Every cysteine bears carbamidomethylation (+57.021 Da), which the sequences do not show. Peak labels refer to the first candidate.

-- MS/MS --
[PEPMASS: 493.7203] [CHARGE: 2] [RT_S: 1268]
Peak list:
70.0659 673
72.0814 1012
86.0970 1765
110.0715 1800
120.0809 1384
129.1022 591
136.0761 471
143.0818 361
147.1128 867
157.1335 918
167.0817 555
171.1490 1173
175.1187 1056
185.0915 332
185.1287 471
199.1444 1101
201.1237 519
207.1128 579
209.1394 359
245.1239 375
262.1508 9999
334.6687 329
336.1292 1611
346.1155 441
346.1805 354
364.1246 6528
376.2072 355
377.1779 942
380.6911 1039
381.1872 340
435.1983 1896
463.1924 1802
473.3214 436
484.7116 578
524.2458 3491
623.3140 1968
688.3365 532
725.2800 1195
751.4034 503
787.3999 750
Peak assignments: imm(V) = 72.0814, imm(H) = 110.0715, imm(F) = 120.0809, y1 = 175.1187, y2-NH3 = 245.1239, y2 = 262.1508, a3 = 336.1292, b3-H2O = 346.1155, b3 = 364.1246, y3 = 377.1779, y6²⁺ = 380.6911, a4 = 435.1983, b4 = 463.1924, precursor-H2O²⁺ = 484.7116, y4 = 524.2458, y5 = 623.3140
Peptide: [Gln->pyro-Glu]-QDHVFDSR (secure)
Modified residues: cyclisation to pyroglutamate on the N-terminus; Chemical formula: C42H59N13O15; Precursor error: +0.7 ppm; Cleavages seen: 6 of 7; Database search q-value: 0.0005; Taxon: Psylliodes chrysocephalus; Precursor neutral mass: 985.426 Da; Stretches of unproven order: Q1-D2

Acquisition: Sample from Psylliodes chrysocephalus. Sample details: material: whole body, adult females (pool of 4). Protein digestion was performed with trypsin. Fragmentation was carried out by HCD, with Q Exactive as the instrument.